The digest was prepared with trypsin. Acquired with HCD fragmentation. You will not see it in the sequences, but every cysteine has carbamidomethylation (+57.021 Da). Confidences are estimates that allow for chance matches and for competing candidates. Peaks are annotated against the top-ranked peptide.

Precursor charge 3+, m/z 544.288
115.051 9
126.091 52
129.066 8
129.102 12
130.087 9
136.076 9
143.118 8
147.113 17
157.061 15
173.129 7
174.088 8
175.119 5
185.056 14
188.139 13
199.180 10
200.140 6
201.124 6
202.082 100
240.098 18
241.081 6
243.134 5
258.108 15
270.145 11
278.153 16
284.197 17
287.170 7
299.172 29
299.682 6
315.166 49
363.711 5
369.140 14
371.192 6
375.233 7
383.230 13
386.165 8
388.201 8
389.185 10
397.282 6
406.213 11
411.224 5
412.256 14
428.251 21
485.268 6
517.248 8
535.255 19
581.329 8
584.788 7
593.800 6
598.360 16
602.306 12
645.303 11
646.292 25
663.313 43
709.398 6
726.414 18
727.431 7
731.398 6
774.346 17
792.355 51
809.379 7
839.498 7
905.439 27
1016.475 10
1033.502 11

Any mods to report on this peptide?
Yes, it carries acetylation on K5.

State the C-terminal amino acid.
K, lysine.

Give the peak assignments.
* 147.113 = y1 +K
* 278.153 = y2 +M
* 406.213 = y3 +Q
* 535.255 = y4 +E
* 663.313 = y5 +Q
* 792.355 = y6 +E
* 905.439 = y7 +I
* 1033.502 = y8 +Q
* 517.248 = y8^2
* 602.306 = y9^2 +K[+42.0106]
* 202.082 = b2 +SN
* 315.166 = b3 +I
* 428.251 = b4 +I
* 598.360 = b5 +K[+42.0106]
* 299.682 = b5^2
* 726.414 = b6 +Q
* 363.711 = b6^2
* 839.498 = b7 +I
* 129.102 = y1-H2O
* 130.087 = y1-NH3
* 388.201 = y3-H2O
* 389.185 = y3-NH3
* 645.303 = y5-H2O
* 646.292 = y5-NH3
* 774.346 = y6-H2O
* 1016.475 = y8-NH3
* 185.056 = b2-NH3
* 411.224 = b4-NH3
* 581.329 = b5-NH3
* 174.088 = a2
* 287.170 = a3
* 240.098 = internal-EQ-H2O
* 243.134 = internal-IE
* 258.108 = internal-EQ
* 284.197 = internal-IK[+42.0106]
* 299.172 = internal-K[+42.0106]Q
* 371.192 = internal-QIE
* 386.165 = internal-QEQ
* 397.282 = internal-IIK[+42.0106]
* 412.256 = internal-IK[+42.0106]Q
* 126.091 = K(ac)-NH3 immonium
* 143.118 = K(ac) immonium

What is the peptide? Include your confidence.
#1 SNIIK[+42.0106]QIEQEQMK, firm

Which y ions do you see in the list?
y1, y2, y3, y4, y5, y6, y7, y8 and y9.

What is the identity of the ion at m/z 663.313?
The peak at m/z 663.313 comes from y5, that is, the last 5 residues (QEQMK), charge 1+.

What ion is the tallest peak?
At m/z 202.082 the ion is b2, which denotes the first 2 residues (SN), charge 1+.